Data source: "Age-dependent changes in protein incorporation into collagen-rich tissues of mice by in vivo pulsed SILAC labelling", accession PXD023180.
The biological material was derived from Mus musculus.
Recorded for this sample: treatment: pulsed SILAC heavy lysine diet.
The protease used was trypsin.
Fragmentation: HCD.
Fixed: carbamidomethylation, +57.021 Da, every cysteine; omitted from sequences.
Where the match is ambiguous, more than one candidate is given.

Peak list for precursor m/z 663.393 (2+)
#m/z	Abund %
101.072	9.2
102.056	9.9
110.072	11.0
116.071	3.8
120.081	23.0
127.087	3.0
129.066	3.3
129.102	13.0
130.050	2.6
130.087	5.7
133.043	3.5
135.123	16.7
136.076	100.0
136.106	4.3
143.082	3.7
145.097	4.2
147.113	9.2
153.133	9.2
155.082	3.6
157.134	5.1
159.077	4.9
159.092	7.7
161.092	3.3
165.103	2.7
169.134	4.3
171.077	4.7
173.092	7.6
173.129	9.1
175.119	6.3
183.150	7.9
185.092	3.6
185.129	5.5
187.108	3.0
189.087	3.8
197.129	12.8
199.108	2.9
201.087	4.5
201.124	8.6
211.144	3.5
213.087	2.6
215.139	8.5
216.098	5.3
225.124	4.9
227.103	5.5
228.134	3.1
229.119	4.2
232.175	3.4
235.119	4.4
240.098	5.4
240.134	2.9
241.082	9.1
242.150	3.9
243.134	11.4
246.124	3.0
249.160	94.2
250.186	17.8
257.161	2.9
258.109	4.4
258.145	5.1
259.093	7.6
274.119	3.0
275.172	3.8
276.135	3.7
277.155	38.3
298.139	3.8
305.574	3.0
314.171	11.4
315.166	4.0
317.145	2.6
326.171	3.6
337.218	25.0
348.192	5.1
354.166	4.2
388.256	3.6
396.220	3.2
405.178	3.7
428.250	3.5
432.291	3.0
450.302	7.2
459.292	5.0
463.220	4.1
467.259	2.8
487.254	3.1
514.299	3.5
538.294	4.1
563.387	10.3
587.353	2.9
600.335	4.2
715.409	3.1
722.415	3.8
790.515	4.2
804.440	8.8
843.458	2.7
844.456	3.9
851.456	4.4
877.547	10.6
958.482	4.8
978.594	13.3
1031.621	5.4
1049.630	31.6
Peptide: YLATSQVLLSPK(+6)
Conf.: confident
Other contenders: none close
Molecular formula: C55[13C]6H102N14O18 | Calculated monoisotopic mass: 1324.7698 Da | Bonds covered: 9 of 11 | Source protein: Immunoglobulin heavy constant mu (Ighm, P01872) | Residues: 65-76 | Organism: Mus musculus
Interpreted peaks:
153.133: y1 +K(+6)
250.186: y2 +P
337.218: y3 +S
450.302: y4 +L
563.387: y5 +L
790.515: y7 +QV
877.547: y8 +S
978.594: y9 +T
1049.630: y10 +A
277.155: b2 +YL
348.192: b3 +A
135.123: y1-18
136.106: y1-17
232.175: y2-18
432.291: y4-18
1031.621: y10-18
249.160: a2
145.097: int. AT-28
155.082: int. AT-18
157.134: int. LA-28
161.092: int. TS-28
171.077: int. TS-18
173.092: int. AT
173.129: int. LS-28
185.092: int. SP
185.129: int. LA
189.087: int. TS
201.124: int. LS
216.098: int. SQ
228.134: int. QV
315.166: int. SQV
317.145: int. TSQ
428.250: int. SQVL
101.072: imm(Q)
136.076: imm(Y)